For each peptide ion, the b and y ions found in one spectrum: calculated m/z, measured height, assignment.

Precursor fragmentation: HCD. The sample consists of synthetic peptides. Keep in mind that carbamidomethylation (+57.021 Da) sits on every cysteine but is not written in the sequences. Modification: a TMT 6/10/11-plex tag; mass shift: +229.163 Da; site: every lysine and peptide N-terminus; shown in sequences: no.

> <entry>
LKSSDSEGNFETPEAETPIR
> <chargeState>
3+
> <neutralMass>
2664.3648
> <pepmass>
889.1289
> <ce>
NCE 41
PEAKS
175.119:48 (y1)
288.203:3 (y2)
343.254:18 (b1)
350.760:8 (b2^2+)
385.256:30 (y3)
394.276:5 (b3^2+)
437.792:6 (b4^2+)
456.743:4 (y8^2+)
486.303:50 (y4)
495.305:100 (b5^2+)
538.821:13 (b6^2+)
603.343:26 (b7^2+)
615.346:7 (y5)
631.853:37 (b8^2+)
686.383:39 (y6)
688.875:75 (b9^2+)
700.512:9 (b2)
762.409:10 (b10^2+)
787.544:3 (b3)
815.426:15 (y7)
826.930:8 (b11^2+)
877.454:2 (b12^2+)
912.479:48 (y8)
989.603:13 (b5)
1013.526:12 (y9)
1076.635:2 (b6)
1142.569:8 (y10)
1205.678:3 (b7)
1262.699:2 (b8)
1289.637:3 (y11)
1376.742:5 (b9)
1460.702:3 (y13)
1676.776:1 (y15)

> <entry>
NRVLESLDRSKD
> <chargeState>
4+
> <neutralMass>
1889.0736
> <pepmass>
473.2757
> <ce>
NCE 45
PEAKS
134.045:14 (y1)
250.661:75 (b2^2+)
300.195:11 (b3^2+)
344.213:42 (b1)
356.737:20 (b4^2+)
367.722:69 (y4^2+)
421.258:66 (b5^2+)
425.235:17 (y5^2+)
464.774:80 (b6^2+)
481.777:11 (y6^2+)
491.303:51 (y2)
516.297:8 (y11^3+)
521.316:20 (b7^2+)
525.293:57 (y7^2+)
578.335:100 (y3)
578.830:94 (b8^2+)
589.814:40 (y8^2+)
646.356:32 (y9^2+)
695.891:11 (y10^2+)
700.396:9 (b10^2+)
928.541:11 (b6)

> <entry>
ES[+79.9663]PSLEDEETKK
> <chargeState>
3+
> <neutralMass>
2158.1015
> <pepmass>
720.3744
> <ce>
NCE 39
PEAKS
359.213:100 (b1)
367.270:9 (y2^2+)
376.276:96 (y1)
417.794:41 (y3^2+)
482.316:26 (y4^2+)
526.211:20 (b2)
546.837:100 (y5^2+)
604.350:30 (y6^2+)
668.872:14 (y7^2+)
725.414:21 (y8^2+)
733.534:13 (y2)
768.930:11 (y9^2+)
817.456:67 (y10^2+)
834.581:13 (y3)
1092.667:9 (y5)
1207.693:13 (y6)
1336.736:5 (y7)